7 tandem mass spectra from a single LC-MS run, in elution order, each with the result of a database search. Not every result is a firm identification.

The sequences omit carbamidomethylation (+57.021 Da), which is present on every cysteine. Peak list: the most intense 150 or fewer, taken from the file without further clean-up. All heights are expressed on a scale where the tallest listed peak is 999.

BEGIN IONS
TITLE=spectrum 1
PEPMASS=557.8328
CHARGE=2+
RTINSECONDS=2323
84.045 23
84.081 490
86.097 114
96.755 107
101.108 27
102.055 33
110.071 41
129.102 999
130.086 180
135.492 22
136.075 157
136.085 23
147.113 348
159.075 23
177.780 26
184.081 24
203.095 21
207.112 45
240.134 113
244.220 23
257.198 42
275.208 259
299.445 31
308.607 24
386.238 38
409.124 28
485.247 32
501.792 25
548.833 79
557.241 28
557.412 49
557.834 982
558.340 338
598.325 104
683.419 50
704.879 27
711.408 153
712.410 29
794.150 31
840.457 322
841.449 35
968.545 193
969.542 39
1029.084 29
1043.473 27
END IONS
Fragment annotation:
147.113 → y1
275.208 → y2
485.247 → b4
598.325 → b5
711.408 → b6
840.457 → b7
968.545 → b8
129.102 → y1-H2O
130.086 → y1-NH3
257.198 → y2-H2O
386.238 → y3-H2O
683.419 → a6
548.833 → prec-H2O++
557.834 → prec++
84.045 → imm. E-H2O
84.081 → imm. K-NH3
86.097 → imm. L/I
101.108 → imm. K
102.055 → imm. E
558.340 → prec++ isotope
712.410 → b6 isotope
969.542 → b8 isotope
Likeliest peptide: ARQELLEKK (85%)

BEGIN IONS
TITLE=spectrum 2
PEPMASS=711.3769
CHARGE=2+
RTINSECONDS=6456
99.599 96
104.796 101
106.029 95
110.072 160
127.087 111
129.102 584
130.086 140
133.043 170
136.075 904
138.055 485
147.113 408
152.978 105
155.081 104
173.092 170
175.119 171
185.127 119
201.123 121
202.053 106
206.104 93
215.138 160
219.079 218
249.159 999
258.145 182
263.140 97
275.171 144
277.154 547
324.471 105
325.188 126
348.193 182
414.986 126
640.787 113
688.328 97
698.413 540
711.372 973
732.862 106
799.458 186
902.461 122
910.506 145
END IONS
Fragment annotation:
147.113 → y1
275.171 → y2
698.413 → y6
799.458 → y7
277.154 → b2
348.193 → b3
129.102 → y1-H2O
130.086 → y1-NH3
258.145 → y2-NH3
910.506 → y8-NH3
902.461 → b8-H2O
249.159 → a2
711.372 → prec++
185.127 → LA internal
219.079 → AM[+15.9949] internal
325.188 → PVQ internal
136.075 → imm. Y
Likeliest peptide: YLAM[+15.9949]QTPVQVQK (95%)

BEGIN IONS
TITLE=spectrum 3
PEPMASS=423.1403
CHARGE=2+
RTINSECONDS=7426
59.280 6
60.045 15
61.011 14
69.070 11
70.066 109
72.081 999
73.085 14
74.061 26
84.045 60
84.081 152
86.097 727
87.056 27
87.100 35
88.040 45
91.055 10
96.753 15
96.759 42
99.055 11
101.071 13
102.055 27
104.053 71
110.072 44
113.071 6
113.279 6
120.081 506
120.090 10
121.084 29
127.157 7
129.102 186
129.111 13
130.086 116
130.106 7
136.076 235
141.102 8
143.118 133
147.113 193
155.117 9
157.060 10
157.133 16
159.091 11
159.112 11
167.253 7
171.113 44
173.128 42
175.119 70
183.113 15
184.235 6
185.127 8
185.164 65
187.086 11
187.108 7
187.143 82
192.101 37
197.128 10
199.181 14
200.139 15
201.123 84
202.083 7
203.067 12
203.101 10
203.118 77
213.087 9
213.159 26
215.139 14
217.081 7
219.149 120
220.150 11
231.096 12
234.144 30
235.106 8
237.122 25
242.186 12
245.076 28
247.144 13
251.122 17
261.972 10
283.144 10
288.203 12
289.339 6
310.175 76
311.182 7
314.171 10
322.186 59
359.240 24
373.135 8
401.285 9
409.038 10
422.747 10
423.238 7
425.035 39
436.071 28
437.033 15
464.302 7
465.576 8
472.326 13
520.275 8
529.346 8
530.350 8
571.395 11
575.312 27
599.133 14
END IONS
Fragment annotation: -
Likeliest peptide: no reliable match

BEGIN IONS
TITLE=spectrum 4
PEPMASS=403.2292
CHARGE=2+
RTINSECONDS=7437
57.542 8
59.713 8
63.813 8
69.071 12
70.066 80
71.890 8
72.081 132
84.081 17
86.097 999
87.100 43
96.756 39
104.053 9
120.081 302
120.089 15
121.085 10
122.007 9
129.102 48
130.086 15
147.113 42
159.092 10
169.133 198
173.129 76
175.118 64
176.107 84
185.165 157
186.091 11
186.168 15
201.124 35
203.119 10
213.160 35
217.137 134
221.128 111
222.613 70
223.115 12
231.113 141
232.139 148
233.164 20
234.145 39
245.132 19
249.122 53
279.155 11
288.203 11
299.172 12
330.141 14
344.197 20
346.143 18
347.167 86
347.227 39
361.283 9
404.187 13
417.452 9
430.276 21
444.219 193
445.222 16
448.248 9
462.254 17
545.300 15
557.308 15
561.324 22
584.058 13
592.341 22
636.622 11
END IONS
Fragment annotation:
147.113 → y1
234.145 → y2
347.227 → y3
462.254 → y4
561.324 → y5
245.132 → b2
344.197 → b3
129.102 → y1-H2O
130.086 → y1-NH3
217.137 → a2
173.129 → LS-CO internal
201.124 → LS internal
346.143 → MVD internal
72.081 → imm. V
84.081 → imm. K-NH3
86.097 → imm. L/I
104.053 → imm. M
87.100 → imm. L/I isotope
Likeliest peptide: LMVDLSK (75%)

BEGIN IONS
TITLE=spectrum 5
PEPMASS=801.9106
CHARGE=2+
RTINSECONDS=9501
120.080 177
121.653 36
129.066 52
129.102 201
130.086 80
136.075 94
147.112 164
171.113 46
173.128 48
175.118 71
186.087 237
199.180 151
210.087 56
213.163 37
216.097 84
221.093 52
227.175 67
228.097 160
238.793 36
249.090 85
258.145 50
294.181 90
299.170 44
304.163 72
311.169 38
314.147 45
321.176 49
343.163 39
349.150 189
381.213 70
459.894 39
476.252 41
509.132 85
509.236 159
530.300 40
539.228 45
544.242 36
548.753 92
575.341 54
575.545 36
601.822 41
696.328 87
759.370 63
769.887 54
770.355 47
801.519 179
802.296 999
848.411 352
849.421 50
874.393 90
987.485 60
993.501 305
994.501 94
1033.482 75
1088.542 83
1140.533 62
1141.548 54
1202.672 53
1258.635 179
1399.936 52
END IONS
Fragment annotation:
175.118 → y1
530.300 → y4
759.370 → y6
874.393 → y7
987.485 → y8
1088.542 → y9
1258.635 → y11
228.097 → b3-H2O
Likeliest peptide: ASSVGLTLDNDQINR (95%)

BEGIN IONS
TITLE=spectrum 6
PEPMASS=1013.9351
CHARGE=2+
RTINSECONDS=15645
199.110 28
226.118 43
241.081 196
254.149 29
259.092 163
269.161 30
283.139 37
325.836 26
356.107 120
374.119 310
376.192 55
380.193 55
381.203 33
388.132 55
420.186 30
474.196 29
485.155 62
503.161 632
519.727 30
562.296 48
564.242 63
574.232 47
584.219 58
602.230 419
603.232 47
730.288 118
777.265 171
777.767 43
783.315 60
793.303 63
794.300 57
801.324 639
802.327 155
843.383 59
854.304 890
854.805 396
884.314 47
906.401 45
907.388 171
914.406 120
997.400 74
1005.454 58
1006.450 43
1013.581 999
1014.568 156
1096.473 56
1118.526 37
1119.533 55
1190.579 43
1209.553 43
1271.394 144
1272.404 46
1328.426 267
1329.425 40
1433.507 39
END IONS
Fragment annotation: -
Likeliest peptide: not identified

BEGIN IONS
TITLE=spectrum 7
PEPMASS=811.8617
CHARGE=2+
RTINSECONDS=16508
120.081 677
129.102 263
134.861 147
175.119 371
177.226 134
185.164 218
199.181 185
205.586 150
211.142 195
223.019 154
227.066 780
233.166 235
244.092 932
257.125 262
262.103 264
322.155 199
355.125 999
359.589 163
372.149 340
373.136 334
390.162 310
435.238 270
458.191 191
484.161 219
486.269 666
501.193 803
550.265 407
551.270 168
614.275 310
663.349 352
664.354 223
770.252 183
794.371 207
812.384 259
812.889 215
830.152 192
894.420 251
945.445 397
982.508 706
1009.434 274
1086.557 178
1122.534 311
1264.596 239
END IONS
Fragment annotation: -
Likeliest peptide: unknown

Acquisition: Source species: Trichoplax sp. H2. Recorded for this sample: material: whole animals. The proteins had been digested by trypsin. Measured on Q Exactive (HCD).